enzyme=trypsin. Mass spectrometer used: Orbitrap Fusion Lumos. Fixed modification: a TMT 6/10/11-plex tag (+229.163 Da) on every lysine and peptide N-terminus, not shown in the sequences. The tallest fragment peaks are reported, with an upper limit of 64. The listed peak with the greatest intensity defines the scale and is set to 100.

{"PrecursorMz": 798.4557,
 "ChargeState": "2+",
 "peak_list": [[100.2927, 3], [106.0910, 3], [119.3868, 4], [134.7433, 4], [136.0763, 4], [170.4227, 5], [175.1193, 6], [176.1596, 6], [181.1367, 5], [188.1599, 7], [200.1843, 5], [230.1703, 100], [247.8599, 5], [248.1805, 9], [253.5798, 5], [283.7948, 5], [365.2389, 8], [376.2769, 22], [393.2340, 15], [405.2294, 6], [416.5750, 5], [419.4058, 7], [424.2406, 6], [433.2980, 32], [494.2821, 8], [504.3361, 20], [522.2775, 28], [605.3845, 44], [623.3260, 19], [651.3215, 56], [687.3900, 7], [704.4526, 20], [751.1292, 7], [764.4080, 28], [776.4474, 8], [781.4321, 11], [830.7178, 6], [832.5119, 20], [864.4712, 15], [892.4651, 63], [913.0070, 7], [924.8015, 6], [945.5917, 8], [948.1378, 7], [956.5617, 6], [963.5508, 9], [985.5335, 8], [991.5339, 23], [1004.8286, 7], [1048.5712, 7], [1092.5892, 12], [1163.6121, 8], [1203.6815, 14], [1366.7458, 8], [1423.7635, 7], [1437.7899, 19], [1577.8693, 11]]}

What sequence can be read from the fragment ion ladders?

Precursor record: m/z 798.4557 | charge 2+ | neutral mass 1594.897 Da.

y series, read from the C-terminus, beginning at water plus a proton (19.018):
y1 376.2769: +357.2591 = K(+229.16)
y2 433.2980: +57.0211 = G
y3 504.3361: +71.0381 = A
y4 605.3845: +101.0484 = T
y5 704.4526: +99.0681 = V
y6 832.5119: +128.0593 = Q
y7 945.5917: +113.0798 = L/I
y9 1203.6815: +258.0898 = possibly E + E
Last y -> MH+ (whole peptide): 392.22 = Y with the terminal +229.16

b series (read from the N-terminus; start 1.007, a proton):
b1 393.2340: +392.2267 = Y with the terminal +229.16
b2 522.2775: +129.0435 = E
b3 651.3215: +129.0440 = E
b4 764.4080: +113.0865 = L/I
b5 892.4651: +128.0571 = Q
b6 991.5339: +99.0688 = V
b7 1092.5892: +101.0553 = T
b8 1163.6121: +71.0229 = A
Last b ion to whole peptide (MH+, less water): 414.28 = a gap (could be G + K(+229.16), in either order)

The match is the peptide YEELQVTAGK. Its calculated mass is 1594.897 Da. These steps cannot tell L from I.

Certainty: 99%
Peak identities:
* 376.2769 = y1
* 433.2980 = y2
* 504.3361 = y3
* 605.3845 = y4
* 704.4526 = y5
* 832.5119 = y6
* 945.5917 = y7
* 1203.6815 = y9
* 393.2340 = b1
* 522.2775 = b2
* 651.3215 = b3
* 764.4080 = b4
* 892.4651 = b5
* 991.5339 = b6
* 1092.5892 = b7
* 1163.6121 = b8
* 365.2389 = a1
* 494.2821 = a2
* 623.3260 = a3
* 864.4712 = a5
* 136.0763 = immonium Y
* 230.1703 = cleaved tag